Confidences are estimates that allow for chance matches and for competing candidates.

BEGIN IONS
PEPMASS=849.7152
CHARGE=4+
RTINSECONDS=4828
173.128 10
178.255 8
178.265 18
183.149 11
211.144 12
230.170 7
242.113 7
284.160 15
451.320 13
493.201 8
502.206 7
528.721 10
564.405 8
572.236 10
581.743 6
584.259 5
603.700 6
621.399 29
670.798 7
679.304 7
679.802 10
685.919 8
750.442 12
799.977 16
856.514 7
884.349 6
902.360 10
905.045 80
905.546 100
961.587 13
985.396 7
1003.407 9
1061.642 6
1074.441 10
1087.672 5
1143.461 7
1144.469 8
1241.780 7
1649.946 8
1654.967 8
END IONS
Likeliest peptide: NFHGQC[Carbamidomethyl]SATASLTVLPLVEEPPREVVLK[TMTpro]
Conf.: confident
Calculated monoisotopic mass: 3394.8244 Da | Mass error: +2.2 ppm | Bond coverage: 14 of 27 | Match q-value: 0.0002 | Measured neutral mass: 3394.832 Da
Assigned peaks: y1 451.320, y2 564.405, y8 1241.780, y8^2 621.399, y9^2 685.919, y10^2 750.442, y11^2 799.977, y12^2 856.514, y13^2 905.045, y13^3 603.700, y14^2 961.587, y16^2 1061.642, b5 584.259, b8 902.360, b9 1003.407, b9^2 502.206, b10 1074.441, b8-H2O 884.349, b9-H2O 985.396, b9-H2O^2 493.201, b10-H2O^2 528.721, b11-H2O 1143.461, b11-H2O^2 572.236, b13-H2O^2 679.304, internal-LP-CO 183.149, internal-LP 211.144, b13-H2O^2 M+1 679.802, y13^2 M+1 905.546, b11-H2O M+1 1144.469

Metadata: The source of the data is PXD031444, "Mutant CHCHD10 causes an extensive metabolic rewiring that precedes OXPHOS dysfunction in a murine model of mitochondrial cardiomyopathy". The biological source of the sample is Mus musculus. Protease: trypsin. Spectra were recorded on Orbitrap Fusion Lumos using HCD fragmentation.